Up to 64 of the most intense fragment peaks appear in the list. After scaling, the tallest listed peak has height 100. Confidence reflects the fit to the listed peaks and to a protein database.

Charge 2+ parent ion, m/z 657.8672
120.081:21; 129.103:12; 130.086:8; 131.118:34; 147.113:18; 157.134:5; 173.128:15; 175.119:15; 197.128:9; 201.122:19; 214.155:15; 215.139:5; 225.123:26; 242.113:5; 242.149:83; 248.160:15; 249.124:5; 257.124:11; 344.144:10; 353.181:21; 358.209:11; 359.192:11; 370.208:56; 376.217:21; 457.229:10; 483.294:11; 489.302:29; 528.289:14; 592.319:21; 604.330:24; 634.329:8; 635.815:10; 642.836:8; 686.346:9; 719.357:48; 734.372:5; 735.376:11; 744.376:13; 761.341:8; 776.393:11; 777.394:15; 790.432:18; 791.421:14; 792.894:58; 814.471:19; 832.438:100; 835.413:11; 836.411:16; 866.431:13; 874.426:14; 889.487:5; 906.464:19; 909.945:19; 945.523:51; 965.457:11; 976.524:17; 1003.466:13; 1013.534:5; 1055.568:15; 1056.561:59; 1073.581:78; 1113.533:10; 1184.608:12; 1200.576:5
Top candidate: LQQILDDIQTK
ID confidence: 99%
PTMs: none
Matched intensity: 61%
Bond coverage: 9 of 10
Source protein: DNA-directed RNA polymerase II subunit RPB4 (POLR2D, O15514)
Measured neutral mass: 1313.720 Da
Residues whose order the peaks leave open: L1-Q2
Identified fragments:
y1-H2O	129.103
y1-NH3	130.086
y1	147.113
a2	214.155
b2-NH3	225.123
b2	242.149
y2	248.160
internal QQ	257.124
internal LDD	344.144
b3-NH3	353.181
y3-H2O	358.209
y3-NH3	359.192
b3	370.208
y3	376.217
internal ILDD	457.229
b4	483.294
y4	489.302
y9-H2O++	528.289
y10-H2O++	592.319
y5	604.330
y6	719.357
y7	832.438
y8	945.523
y9-H2O	1055.568
y9-NH3	1056.561
y9	1073.581
y10-NH3	1184.608

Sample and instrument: The sample was prepared from Homo sapiens. Sample conditions: run type: fraction series; strain: HEK293; material: cells; fraction: 07. Tandem mass spectra were obtained by HCD.